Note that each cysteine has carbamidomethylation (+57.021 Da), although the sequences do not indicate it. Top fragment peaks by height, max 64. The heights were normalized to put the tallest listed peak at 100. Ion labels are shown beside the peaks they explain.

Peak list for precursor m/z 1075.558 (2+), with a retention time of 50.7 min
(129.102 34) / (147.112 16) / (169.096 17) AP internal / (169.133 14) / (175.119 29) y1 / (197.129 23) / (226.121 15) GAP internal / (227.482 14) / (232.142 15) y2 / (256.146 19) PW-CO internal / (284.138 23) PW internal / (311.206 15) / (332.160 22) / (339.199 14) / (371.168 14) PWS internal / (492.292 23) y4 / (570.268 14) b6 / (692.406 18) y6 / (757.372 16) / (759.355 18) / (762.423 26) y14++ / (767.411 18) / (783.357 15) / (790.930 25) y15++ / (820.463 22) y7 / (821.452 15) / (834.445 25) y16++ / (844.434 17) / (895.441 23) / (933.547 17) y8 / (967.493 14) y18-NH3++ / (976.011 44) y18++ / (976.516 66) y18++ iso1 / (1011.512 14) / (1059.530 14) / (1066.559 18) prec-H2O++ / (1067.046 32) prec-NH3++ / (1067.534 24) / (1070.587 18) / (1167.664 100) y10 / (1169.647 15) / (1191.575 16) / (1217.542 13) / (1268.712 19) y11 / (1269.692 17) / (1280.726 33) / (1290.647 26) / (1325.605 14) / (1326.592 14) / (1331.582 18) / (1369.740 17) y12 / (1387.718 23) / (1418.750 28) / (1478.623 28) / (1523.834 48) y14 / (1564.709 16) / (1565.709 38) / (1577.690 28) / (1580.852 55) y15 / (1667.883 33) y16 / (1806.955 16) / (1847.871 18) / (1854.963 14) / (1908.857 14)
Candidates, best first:
  AGAPWSGPGTTPHLQSIFLGR (0.99)
Modified residues: none; Chemical formula: C98H148N28O27; Monoisotopic mass: 2149.1069 Da; Explained intensity: 51%; Taxon: Bos taurus

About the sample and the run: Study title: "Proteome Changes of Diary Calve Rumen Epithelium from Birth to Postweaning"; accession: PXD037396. Sampled organism(s): Bos taurus. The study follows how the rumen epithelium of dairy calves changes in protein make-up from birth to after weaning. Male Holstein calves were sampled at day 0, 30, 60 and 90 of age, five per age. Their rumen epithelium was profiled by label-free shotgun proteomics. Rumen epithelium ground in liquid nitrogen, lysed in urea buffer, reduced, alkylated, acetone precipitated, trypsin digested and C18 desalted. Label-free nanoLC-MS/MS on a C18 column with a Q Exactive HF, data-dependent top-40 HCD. Conditions of this sample: strain: Holstein; material: rumen epithelium. The enzyme used for digestion was trypsin. The mass spectrometer used was Q Exactive HF, with HCD as the fragmentation method.